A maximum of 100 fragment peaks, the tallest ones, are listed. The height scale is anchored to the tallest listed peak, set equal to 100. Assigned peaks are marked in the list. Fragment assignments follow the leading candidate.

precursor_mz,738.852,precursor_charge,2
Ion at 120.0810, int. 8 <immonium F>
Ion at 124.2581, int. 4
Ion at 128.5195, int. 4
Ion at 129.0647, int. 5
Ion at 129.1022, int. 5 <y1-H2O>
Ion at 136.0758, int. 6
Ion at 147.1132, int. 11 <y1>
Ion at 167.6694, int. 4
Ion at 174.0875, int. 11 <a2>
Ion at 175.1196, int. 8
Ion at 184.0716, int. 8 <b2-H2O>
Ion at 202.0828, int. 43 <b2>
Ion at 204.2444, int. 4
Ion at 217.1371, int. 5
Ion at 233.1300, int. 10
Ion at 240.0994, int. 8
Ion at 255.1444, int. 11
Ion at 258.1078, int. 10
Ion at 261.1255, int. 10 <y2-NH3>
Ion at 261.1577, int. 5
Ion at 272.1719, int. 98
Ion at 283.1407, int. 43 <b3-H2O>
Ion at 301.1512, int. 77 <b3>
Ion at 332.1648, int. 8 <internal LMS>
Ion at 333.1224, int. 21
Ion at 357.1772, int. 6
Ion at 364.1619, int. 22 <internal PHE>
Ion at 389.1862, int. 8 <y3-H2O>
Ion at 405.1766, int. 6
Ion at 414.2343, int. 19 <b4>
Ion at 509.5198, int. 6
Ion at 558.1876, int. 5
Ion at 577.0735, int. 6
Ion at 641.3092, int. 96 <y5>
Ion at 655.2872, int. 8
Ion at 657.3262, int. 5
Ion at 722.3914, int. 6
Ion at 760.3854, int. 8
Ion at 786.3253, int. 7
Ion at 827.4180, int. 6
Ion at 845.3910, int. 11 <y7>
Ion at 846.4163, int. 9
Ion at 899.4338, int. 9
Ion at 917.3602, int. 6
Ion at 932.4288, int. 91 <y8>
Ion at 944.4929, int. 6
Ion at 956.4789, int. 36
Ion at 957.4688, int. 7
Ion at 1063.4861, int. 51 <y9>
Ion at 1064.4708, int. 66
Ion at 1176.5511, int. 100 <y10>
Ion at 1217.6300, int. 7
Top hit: NSVLMSGFPHEMK - 0.65 / NSVIMSGFPHEMK - 0.35
I/L variants: identical fragment masses.
Observed mass: 1475.689 Da

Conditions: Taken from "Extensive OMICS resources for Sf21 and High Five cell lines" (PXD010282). The study covers Spodoptera frugiperda and Trichoplusia ni. Sample details: strain: High Five; material: cells; extract: tryptic peptides, high pH reversed-phase prefractionated; method: MaxQuant Andromeda peak list, HCD FTMS. The protease here was trypsin. The peak lists were processed by MaxQuant, which moves fragments of known charge to their 1+ m/z.